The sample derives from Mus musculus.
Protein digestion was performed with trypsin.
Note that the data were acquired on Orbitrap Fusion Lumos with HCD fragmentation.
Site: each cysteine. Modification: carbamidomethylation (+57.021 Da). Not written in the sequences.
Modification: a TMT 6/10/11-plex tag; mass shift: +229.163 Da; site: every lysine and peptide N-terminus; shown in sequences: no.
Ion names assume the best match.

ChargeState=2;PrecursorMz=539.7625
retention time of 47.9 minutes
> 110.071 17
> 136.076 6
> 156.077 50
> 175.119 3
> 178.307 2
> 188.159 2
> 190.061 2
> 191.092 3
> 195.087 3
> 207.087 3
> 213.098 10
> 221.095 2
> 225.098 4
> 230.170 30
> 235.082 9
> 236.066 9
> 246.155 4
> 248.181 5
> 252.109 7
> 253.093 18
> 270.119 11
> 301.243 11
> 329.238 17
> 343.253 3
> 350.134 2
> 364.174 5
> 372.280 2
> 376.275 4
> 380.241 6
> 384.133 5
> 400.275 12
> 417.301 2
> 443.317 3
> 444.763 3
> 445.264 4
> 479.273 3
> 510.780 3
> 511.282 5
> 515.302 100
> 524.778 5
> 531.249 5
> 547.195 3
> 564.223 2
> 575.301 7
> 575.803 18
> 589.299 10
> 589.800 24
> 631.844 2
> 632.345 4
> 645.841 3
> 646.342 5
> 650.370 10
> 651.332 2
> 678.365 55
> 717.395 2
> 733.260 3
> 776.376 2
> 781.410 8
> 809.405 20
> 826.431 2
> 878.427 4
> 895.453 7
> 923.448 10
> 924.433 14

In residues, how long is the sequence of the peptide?
7 residues in total.

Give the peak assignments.
| m/z | ion |
|---|---|
| 156.077 | y1 +H |
| 270.119 | y2 +N |
| 564.223 | y4 +YM |
| 329.238 | b1 +V |
| 400.275 | b2 +A |
| 515.302 | b3 +D |
| 678.365 | b4 +Y |
| 809.405 | b5 +M |
| 923.448 | b6 +N |
| 252.109 | y2-H2O |
| 253.093 | y2-NH3 |
| 384.133 | y3-NH3 |
| 547.195 | y4-NH3 |
| 733.260 | y6-NH3 |
| 301.243 | a1 |
| 372.280 | a2 |
| 650.370 | a4 |
| 781.410 | a5 |
| 895.453 | a6 |
| 531.249 | precursor-NH3²⁺ |
| 350.134 | int ADY |
| 110.071 | imm(H) |
| 136.076 | imm(Y) |
| 230.170 | cleaved tag |

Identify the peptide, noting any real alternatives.
VADYMNH
Probability: 99%

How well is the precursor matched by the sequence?
m/z (calc) = 539.7631; error = -1.1 ppm.